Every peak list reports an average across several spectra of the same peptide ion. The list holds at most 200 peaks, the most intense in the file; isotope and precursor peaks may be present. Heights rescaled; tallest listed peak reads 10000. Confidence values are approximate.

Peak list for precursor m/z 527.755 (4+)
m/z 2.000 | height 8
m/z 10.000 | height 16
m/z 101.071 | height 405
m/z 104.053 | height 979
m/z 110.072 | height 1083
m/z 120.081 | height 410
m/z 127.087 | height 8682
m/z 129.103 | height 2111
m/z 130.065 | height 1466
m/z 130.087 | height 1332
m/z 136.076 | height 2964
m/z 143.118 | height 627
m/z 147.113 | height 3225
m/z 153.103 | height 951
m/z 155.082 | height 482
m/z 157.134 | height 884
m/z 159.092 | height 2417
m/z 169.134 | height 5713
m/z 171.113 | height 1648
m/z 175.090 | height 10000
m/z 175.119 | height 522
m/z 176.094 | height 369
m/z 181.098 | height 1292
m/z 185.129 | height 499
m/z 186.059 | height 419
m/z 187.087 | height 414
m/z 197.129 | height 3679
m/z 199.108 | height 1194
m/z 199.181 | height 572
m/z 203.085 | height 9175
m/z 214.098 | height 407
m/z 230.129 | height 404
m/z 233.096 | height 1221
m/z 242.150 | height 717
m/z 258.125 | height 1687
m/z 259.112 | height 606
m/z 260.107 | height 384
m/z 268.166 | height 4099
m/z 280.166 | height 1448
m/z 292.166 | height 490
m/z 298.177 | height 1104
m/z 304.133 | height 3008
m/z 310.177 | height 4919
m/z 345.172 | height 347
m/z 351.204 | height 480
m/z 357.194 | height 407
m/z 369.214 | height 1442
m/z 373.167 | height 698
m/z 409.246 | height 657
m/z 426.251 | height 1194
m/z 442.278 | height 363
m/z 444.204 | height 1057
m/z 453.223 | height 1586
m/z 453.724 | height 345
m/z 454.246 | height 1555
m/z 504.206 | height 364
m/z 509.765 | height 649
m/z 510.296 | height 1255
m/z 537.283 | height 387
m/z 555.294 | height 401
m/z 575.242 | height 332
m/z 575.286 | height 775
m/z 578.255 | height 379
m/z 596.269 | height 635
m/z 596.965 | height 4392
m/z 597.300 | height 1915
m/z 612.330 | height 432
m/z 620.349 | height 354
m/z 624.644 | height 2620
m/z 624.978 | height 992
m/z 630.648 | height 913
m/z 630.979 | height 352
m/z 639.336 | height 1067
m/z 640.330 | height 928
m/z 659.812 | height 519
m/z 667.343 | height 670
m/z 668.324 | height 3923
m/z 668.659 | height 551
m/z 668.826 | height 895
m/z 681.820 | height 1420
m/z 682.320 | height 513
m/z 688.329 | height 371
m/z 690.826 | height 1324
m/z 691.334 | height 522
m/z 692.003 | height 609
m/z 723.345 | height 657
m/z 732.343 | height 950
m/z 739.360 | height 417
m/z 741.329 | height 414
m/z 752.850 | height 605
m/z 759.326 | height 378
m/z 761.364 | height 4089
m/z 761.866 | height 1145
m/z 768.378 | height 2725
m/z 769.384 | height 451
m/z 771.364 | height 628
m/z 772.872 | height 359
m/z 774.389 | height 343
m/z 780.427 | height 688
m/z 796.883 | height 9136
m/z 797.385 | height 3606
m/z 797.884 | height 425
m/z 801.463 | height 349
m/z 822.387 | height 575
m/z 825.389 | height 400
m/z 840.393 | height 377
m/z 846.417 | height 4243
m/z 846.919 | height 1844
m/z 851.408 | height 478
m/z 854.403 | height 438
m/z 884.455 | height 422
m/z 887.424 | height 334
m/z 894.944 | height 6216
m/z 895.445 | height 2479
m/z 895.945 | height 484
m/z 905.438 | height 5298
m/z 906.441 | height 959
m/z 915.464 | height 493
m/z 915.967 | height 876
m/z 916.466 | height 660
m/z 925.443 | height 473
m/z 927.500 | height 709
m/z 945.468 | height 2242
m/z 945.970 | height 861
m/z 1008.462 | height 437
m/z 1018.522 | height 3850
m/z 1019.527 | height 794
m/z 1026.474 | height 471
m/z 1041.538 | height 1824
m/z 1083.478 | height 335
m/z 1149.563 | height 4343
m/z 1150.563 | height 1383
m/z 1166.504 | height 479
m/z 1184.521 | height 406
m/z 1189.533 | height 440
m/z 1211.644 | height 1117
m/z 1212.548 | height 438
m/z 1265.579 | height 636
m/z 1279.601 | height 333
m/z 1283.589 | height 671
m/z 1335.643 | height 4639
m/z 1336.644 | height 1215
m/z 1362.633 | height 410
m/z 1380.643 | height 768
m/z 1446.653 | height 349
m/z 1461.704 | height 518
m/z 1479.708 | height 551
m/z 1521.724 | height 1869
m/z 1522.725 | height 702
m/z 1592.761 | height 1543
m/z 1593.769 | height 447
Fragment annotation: 104.05: imm M | 110.07: imm H | 129.10: y_1-H2O | 130.09: y_1-NH3 | 136.08: imm Y | 143.12: int VA-CO | 147.11: y_1 | 155.08: b_2-CH4SO | 159.09: imm W | 169.13: int PV-CO | 171.11: int VA | 181.10: int TP-H2O | 197.13: int PV | 199.11: int TP | 230.13: int AW-CO | 258.13: int AW | 268.17: int PVA | 280.17: int TPV-H2O | 292.17: y_2-H2O | 298.18: int TPV | 310.18: y_2 | 345.17: int WW-CO | 357.19: int VAW | 369.21: int TPVA | 373.17: int WW | 409.25: y_3 | 444.20: int AWW | 453.22: y_7(2+) | 453.72: y_7(2+) isotope | 454.25: int PVAW | 504.21: int WWM | 509.77: y_8(2+) | 510.30: y_4 | 575.24: int AWWM | 575.29: y_9(2+) | 596.97: y_14(3+) | 597.30: y_14(3+) isotope | 630.65: y_15(3+) | 630.98: y_15(3+) isotope | 639.34: y_5 | 640.33: int PVAWW | 659.81: y_10-NH3(2+) | 668.32: y_10(2+) | 668.83: y_10(2+) isotope | 752.85: y_11-NH3(2+) | 761.36: y_11(2+) | 761.87: y_11(2+) isotope | 768.38: y_6 | 769.38: y_6 isotope | 771.36: int PVAWWM | 796.88: y_12(2+) | 797.39: y_12(2+) isotope | 797.88: y_12(2+) 2nd isotope | 846.42: y_13(2+) | 846.92: y_13(2+) isotope | 887.42: y_7-H2O | 894.94: y_14(2+) | 895.45: b_8-CH4SO | 905.44: y_7 | 906.44: y_7 isotope | 945.47: y_15(2+) | 945.97: y_15(2+) isotope | 1018.52: y_8 | 1019.53: y_8 isotope | 1149.56: y_9 | 1150.56: y_9 isotope | 1335.64: y_10 | 1336.64: y_10 isotope | 1521.72: y_11 | 1522.73: y_11 isotope | 1592.76: y_12 | 1593.77: y_12 isotope
Plausible peptides:
- AM[+15.9949]TPVAWWMLHEETVYK - 0.70
- AMTP[+15.9949]VAWWMLHEETVYK - 0.25
The doubt is over which residue is modified.

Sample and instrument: The sample was taken from Escherichia coli. MS2 fragmentation method: HCD.